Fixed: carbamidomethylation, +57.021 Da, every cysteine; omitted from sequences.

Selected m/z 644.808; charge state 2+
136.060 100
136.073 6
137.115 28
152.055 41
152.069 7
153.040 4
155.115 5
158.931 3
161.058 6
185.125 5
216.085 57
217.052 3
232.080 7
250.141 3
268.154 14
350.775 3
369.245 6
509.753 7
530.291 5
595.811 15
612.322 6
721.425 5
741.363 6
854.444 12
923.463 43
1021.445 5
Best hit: MK(+8.01)S(+79.97)LEQDALR(+10.01)
Estimated confidence: 0.99
PTMs: a heavy SILAC label on K2, phosphorylation on S3 and a heavy SILAC label on R10; Formula: C37[13C]12H88N9[15N]6O20PS; Calculated mass: 1287.6013 Da; From protein: Protein scribble homolog (SCRIB, Q14160); Position in protein: 1506-1515; Taxon: Homo sapiens
Identified fragments:
185.125 y1
250.141 b2-H2O
268.154 b2
369.245 y3
530.291 y9-H3PO4++
595.811 prec-H3PO4++
612.322 y5
741.363 y6
854.444 y7
923.463 y8-H3PO4
1021.445 y8

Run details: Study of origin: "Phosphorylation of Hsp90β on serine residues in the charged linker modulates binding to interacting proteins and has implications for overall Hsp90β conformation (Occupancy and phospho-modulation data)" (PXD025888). The specimen is from Homo sapiens. Human Hsp90β phosphorylation at two linker serines was measured in cultured cell lines by targeted mass spectrometry, and compared across stresses, drugs and cellular compartments. Wild type and a non-phosphorylatable double alanine mutant were also compared for interacting proteins. The peptides were measured on Orbitrap Fusion.